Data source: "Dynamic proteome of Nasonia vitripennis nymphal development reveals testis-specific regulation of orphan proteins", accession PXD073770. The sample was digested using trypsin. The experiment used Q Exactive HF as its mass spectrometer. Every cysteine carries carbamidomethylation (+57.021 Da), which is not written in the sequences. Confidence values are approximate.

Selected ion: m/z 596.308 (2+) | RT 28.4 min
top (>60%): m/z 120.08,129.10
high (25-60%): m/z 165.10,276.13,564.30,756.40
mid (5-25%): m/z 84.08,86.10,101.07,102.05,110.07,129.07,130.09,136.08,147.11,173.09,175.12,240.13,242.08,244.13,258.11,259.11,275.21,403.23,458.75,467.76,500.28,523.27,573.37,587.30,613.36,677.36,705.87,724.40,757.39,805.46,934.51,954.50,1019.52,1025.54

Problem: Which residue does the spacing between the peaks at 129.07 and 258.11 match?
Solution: The spacing of 129.04 matches glutamate (E), whose residue mass is 129.04.

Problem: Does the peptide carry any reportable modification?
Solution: Yes; oxidation on M8.

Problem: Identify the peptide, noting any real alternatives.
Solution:
#1 GAEEKLEM[Oxidation]IR: firm, 99%

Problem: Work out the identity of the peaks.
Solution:
ion	m/z
Imm-K-NH3	84.08
Imm-L/I	86.10
a2	101.07
Imm-E	102.05
b2	129.07
y1	175.12
b3	258.11
y6++	403.23
y7-H2O++	458.75
y7++	467.76
y4-CH4SO	500.28
y8-H2O++	523.27
precursor-H2O++	587.30
y5-CH4SO	613.36
y5	677.36
y6	805.46
y7	934.51

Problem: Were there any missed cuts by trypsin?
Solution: Missed cleavages: 1; C-terminal to K5.